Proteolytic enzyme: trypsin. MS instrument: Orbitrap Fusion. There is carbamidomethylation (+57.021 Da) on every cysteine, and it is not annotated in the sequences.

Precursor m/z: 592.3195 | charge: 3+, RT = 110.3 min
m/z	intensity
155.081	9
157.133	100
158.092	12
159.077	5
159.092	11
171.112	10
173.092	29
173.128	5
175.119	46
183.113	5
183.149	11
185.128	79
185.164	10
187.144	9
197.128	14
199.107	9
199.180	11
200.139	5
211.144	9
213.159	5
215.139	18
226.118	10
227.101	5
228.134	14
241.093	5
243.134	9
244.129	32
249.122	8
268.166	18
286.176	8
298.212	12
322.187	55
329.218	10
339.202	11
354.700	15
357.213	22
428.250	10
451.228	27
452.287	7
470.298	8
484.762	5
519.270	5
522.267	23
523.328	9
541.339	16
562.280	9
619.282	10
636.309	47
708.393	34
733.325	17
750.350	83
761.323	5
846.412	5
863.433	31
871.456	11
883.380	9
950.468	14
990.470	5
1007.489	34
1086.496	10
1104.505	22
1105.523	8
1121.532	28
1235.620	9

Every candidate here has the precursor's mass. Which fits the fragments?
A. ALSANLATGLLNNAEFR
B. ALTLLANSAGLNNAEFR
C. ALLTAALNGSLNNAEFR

Selected: C, ALLTAALNGSLNNAEFR.

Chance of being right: 0.99
Annotated peaks: 155.081 -> internal TA-H2O; 157.133 -> a2; 158.092 -> y1-NH3; 173.092 -> internal TA; 175.119 -> y1; 185.128 -> b2; 187.144 -> internal LT-CO; 197.128 -> internal LT-H2O; 200.139 -> internal LN-CO; 215.139 -> internal LT; 226.118 -> y3^2; 228.134 -> internal LN; 244.129 -> internal TAA; 268.166 -> internal LTA-H2O; 286.176 -> internal LTA; 298.212 -> b3; 322.187 -> y2; 357.213 -> internal LTAA; 451.228 -> y3; 452.287 -> b5-H2O; 470.298 -> b5; 522.267 -> y4; 523.328 -> b6-H2O; 541.339 -> b6; 619.282 -> y5-NH3; 636.309 -> y5; 733.325 -> y6-NH3; 750.350 -> y6; 846.412 -> y7-NH3; 863.433 -> y7; 950.468 -> y8; 990.470 -> y9-NH3; 1007.489 -> y9; 1104.505 -> y10-NH3; 1121.532 -> y10